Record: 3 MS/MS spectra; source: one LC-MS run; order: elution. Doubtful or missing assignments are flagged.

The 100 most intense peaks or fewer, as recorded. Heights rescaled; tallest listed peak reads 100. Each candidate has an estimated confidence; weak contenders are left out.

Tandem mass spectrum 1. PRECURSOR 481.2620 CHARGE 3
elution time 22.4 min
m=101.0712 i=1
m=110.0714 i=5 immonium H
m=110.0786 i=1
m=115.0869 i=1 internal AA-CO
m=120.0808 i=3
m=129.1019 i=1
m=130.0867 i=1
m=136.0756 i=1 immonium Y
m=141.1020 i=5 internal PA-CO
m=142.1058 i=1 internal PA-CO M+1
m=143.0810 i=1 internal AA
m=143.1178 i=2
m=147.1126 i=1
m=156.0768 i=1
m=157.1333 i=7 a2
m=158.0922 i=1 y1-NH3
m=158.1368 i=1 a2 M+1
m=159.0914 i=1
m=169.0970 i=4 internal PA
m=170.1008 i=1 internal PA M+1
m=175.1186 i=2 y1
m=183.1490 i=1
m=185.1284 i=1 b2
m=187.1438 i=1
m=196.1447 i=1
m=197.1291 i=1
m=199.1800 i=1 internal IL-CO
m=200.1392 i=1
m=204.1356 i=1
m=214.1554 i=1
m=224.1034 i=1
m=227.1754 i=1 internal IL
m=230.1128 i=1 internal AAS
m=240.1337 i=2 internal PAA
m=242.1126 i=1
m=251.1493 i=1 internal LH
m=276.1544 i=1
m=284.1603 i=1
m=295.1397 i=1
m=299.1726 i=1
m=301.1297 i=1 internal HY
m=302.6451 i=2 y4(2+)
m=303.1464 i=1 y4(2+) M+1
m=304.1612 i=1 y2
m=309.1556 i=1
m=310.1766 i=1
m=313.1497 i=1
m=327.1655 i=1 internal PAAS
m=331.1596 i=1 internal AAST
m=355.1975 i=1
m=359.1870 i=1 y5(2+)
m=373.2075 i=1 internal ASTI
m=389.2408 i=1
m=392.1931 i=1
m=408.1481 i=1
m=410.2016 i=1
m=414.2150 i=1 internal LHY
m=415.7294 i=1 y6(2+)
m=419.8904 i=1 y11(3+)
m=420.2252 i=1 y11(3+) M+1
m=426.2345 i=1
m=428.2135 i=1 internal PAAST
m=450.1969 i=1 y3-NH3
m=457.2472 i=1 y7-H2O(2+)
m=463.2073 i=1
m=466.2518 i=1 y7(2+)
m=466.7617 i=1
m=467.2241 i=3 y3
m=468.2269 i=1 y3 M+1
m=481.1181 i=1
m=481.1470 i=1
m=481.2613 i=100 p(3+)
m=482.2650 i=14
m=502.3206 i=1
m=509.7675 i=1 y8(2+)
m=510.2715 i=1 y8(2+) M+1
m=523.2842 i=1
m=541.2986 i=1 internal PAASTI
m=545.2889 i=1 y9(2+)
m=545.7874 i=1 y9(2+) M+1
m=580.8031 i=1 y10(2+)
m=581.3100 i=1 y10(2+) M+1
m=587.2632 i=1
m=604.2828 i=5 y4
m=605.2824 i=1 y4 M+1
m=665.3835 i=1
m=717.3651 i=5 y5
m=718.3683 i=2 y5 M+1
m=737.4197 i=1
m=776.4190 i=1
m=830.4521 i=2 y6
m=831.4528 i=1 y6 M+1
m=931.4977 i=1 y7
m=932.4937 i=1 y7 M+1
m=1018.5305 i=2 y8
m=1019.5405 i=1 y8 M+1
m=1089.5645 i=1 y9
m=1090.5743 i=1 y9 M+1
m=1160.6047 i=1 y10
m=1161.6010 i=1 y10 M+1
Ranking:
* ALPAASTILHYER, 90%
PTMs: none; Formula: C65H104N18O19; Explained intensity: 82%; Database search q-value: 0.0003; Protein match: Papilin (PAPLN, O95428); Stretches of unproven order: A1-L2

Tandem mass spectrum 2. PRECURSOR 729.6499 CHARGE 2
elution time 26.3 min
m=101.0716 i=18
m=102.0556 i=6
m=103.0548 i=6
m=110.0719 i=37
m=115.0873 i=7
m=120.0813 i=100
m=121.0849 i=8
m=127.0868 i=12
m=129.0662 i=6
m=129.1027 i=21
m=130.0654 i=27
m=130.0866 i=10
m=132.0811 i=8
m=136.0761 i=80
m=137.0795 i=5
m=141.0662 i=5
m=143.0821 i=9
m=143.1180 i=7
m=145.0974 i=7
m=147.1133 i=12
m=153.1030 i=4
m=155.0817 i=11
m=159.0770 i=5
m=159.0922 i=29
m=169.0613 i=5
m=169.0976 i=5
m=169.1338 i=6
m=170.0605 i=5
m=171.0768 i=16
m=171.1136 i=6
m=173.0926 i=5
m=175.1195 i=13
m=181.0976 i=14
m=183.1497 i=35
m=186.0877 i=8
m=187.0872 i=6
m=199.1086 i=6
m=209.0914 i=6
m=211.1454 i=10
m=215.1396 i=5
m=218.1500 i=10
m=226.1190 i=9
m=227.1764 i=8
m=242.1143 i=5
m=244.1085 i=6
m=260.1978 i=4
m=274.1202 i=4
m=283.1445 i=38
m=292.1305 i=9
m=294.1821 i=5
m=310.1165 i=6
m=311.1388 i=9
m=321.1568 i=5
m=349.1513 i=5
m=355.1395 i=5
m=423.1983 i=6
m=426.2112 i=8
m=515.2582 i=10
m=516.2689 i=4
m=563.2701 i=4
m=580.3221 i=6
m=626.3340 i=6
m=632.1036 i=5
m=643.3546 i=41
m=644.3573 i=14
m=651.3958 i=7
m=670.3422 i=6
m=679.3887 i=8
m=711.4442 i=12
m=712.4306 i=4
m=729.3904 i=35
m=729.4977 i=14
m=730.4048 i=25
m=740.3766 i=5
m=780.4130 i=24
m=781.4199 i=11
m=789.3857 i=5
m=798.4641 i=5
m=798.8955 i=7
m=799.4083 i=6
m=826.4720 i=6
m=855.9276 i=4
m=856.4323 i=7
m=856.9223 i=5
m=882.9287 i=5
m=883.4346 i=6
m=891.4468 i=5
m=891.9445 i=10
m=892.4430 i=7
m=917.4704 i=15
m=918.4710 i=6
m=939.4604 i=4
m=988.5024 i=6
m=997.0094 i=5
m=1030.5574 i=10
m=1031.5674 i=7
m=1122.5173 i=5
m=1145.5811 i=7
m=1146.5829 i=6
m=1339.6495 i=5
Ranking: not identified

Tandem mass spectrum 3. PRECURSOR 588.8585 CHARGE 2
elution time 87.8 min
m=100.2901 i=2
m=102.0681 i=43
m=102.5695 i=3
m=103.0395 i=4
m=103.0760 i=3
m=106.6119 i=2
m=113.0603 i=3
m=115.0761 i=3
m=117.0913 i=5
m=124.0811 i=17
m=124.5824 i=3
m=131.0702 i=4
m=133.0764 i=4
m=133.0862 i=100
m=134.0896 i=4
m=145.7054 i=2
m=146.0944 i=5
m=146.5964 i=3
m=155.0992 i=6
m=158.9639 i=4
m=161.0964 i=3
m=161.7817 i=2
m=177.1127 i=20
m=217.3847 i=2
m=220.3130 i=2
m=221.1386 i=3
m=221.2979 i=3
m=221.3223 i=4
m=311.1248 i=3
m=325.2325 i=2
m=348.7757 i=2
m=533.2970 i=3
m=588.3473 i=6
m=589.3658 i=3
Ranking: no peptide assigned

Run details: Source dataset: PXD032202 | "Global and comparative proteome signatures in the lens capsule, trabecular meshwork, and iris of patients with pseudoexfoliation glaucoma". Source organism: Homo sapiens. Label-free proteomics of human eye tissues (lens capsule, trabecular meshwork, iris) from patients with pseudoexfoliation, pseudoexfoliation glaucoma and controls. The design compares glaucoma with pseudoexfoliation and with controls to find protein markers. Sample conditions: clinical group: pseudoexfoliation glaucoma. Proteins were cut into peptides with trypsin. Acquisition details: instrument Q Exactive, fragmentation HCD.